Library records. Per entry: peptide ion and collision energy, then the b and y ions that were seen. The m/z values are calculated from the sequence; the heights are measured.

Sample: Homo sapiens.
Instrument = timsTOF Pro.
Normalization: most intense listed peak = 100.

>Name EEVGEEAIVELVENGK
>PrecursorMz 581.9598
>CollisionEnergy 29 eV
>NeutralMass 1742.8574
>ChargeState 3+
#Mass	Height %	annotation
318.177	76	y3
358.161	40	b3
415.182	73	b4
447.220	81	y4
544.225	36	b5
546.288	73	y5
659.372	45	y6
673.268	61	b6
744.305	100	b7
788.415	83	y7
857.389	61	b8
887.483	86	y8
//

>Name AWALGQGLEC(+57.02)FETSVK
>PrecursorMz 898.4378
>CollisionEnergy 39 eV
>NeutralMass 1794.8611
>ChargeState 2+
#Mass	Height %	annotation
258.124	100	b2
329.161	38	b3
434.261	58	y4
442.245	34	b4
499.266	29	b5
563.304	28	y5
627.325	49	b6
684.346	23	b7
797.430	49	b8
870.403	33	y7
926.473	29	b9
999.445	53	y8
1112.529	9	y9
1169.551	37	y10
1354.631	62	y12
1467.715	21	y13
1538.752	24	y14
//

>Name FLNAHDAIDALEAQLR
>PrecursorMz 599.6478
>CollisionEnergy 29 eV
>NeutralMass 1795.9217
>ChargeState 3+
#Mass	Height %	annotation
375.203	29	b3
416.262	13	y3
487.299	56	y4
499.241	100	b9^2+
616.341	47	y5
729.425	54	y6
768.892	33	y14^2+
769.363	28	b7
915.489	38	y8
997.474	28	b9
1028.573	13	y9
//

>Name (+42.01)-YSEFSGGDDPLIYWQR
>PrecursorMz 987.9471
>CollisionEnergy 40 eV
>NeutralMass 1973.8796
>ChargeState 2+
#Mass	Height %	annotation
489.257	52	y3
569.224	70	b4
652.320	40	y4
765.404	50	y5
975.541	100	y7
1000.353	35	b9
1262.616	71	y10
//

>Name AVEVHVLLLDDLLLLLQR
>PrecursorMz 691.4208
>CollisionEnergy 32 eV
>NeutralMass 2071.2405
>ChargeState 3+
#Mass	Height %	annotation
303.178	66	y2
321.719	100	y5^2+
378.261	67	y6^2+
416.262	74	y3
529.346	60	y4
642.430	81	y5
659.374	81	b12^2+
748.435	32	b7
755.514	69	y6
772.458	58	b14^2+
861.519	41	b8
1204.657	31	b11
//

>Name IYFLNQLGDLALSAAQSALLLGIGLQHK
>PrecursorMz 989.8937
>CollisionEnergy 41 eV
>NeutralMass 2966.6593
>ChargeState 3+
#Mass	Height %	annotation
582.336	73	y5
695.420	72	y6
752.441	79	y7
803.967	97	y16^2+
892.493	19	b7
896.028	89	y18^2+
1249.763	100	y12
//

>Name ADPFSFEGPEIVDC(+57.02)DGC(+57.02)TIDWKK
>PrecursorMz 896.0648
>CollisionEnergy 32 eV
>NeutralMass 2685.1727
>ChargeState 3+
#Mass	Height %	annotation
284.124	38	b3
431.193	100	b4
461.287	59	y3
518.225	81	b5
665.293	45	b6
794.336	55	b7
851.357	84	b8
946.930	40	y16^2+
1011.451	62	y17^2+
1084.985	58	y18^2+
1128.501	65	y19^2+
1202.035	7	y20^2+
1250.562	63	y21^2+
1270.541	35	b22^2+
1397.582	15	y11
//

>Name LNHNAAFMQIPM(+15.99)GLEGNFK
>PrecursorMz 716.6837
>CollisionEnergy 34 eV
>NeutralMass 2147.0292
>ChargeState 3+
#Mass	Height %	annotation
294.181	45	y2
504.745	85	y9^2+
514.243	42	b9^2+
621.310	55	b6
899.419	100	b8
1008.482	19	y9
1017.980	65	y18^2+
1027.478	91	b9
1121.566	33	y10
//

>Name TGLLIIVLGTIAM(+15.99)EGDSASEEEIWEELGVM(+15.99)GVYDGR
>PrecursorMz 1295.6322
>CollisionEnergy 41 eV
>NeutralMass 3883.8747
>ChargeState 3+
#Mass	Height %	annotation
609.299	74	y5
611.413	100	b6
710.481	89	b7
823.565	52	b8
912.424	59	y8
1211.573	89	y11
//

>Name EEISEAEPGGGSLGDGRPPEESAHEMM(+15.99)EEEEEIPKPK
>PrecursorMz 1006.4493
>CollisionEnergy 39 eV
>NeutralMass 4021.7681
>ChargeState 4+
#Mass	Height %	annotation
459.209	100	b4
582.397	77	y5
659.288	39	b6
999.427	83	b10
1256.564	63	b13
1313.586	50	b14
//

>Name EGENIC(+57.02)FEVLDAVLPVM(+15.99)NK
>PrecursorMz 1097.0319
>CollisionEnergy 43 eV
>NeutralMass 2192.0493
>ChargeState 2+
#Mass	Height %	annotation
408.191	69	y3
604.312	47	y5
850.340	59	b7
1002.529	100	y9
1115.613	87	y10
//

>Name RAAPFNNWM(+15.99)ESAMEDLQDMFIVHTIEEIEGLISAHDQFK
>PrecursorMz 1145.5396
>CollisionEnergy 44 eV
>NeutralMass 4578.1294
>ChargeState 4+
#Mass	Height %	annotation
537.267	60	y4
558.296	9	y10^2+
657.347	77	b6
660.793	52	b11^2+
674.326	90	y5
832.395	19	y7
883.867	75	b15^2+
940.409	100	b16^2+
1004.438	80	b17^2+
1104.504	85	b9
1115.584	69	y10
1127.472	60	b19^2+
1163.608	79	y20^2+
1244.627	15	y11
1350.671	68	y23^2+
//

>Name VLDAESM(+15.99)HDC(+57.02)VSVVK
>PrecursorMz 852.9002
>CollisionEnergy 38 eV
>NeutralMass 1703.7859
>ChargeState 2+
#Mass	Height %	annotation
328.187	100	b3
432.282	74	y4
528.266	83	b5
806.408	29	y7
899.393	39	b8
943.467	41	y8
//